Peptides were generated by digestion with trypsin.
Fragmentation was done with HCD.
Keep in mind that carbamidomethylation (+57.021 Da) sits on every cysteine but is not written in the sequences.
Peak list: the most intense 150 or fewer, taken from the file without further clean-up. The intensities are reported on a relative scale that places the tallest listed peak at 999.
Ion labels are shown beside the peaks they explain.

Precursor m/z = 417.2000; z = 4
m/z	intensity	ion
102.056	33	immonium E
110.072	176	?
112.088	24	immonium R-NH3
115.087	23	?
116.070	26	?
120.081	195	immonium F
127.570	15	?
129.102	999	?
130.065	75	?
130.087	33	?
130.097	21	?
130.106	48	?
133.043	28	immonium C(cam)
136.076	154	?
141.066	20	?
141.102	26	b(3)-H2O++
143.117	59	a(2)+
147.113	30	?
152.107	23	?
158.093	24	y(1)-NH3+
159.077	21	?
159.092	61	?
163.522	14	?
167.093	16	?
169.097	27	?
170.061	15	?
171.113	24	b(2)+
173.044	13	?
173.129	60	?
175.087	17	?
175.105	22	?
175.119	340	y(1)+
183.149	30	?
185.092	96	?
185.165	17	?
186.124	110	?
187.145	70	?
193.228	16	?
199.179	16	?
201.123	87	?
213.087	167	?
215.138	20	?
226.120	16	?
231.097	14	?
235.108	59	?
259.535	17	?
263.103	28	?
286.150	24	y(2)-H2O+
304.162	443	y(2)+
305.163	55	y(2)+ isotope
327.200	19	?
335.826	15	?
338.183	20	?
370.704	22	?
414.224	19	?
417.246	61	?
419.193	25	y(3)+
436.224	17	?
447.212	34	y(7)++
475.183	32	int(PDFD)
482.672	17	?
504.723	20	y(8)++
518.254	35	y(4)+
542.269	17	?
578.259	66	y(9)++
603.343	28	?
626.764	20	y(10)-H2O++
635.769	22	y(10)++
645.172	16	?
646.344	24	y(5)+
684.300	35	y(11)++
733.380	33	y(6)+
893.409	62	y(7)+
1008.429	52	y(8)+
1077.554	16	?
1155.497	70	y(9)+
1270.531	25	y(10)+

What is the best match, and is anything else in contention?
#1 LGKPDFDCSKVDER - high, 90%

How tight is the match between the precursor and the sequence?
Referenced to the computed m/z of 417.2030, the error is -7.1 ppm.

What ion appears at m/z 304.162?
m/z 304.162 is due to y(2)+, that is, the last 2 residues (ER), charge 1+.

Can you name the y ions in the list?
y1, y2, y3, y4, y5, y6, y7, y8, y9, y10 and y11.

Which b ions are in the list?
b2.